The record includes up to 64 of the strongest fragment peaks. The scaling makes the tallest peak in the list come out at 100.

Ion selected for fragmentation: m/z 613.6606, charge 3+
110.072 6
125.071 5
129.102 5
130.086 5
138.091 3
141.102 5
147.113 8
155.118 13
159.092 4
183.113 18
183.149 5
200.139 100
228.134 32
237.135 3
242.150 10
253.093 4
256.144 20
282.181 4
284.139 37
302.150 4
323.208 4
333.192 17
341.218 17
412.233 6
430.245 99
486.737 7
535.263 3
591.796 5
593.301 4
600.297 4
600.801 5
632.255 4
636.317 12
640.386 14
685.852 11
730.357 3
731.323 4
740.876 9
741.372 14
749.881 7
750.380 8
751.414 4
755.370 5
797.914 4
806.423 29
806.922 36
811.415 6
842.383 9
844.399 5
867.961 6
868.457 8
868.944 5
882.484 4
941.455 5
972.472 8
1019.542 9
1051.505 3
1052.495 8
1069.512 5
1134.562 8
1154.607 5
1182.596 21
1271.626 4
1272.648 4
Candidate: NLLQVHDHNQPIPWK [0.99]
Formula: C84H127N25O22
From protein: SREBP regulating gene protein (SPRING1, Q9H741)
Organism: Homo sapiens
Residues whose order the peaks leave open: N1-L2, N9-Q10, P11-I12
Identified fragments: y1 at 147.113 | y2 at 333.192 | y3 at 430.245 | y5 at 640.386 | y7 at 882.484 | y8 at 1019.542 | y9 at 1134.562 | y10 at 1271.626 | y10++ at 636.317 | y11++ at 685.852 | y12++ at 749.881 | y13++ at 806.423 | b2 at 228.134 | b3 at 341.218 | b10++ at 600.297 | y1-H2O at 129.102 | y1-NH3 at 130.086 | y3-H2O at 412.233 | y6-NH3 at 751.414 | y12-H2O++ at 740.876 | y12-NH3++ at 741.372 | y13-NH3++ at 797.914 | b3-H2O at 323.208 | a2 at 200.139 | VH internal at 237.135 | LQ internal at 242.150 | HD internal at 253.093 | PW-CO internal at 256.144 | PW internal at 284.139 | imm. H at 110.072 | imm. W at 159.092 | b10++ 13C at 600.801 | y12++ 13C at 750.380 | y13++ 13C at 806.922

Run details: The biological source of the sample is Homo sapiens. The protein sample was treated with trypsin for digestion. Fragmentation | HCD.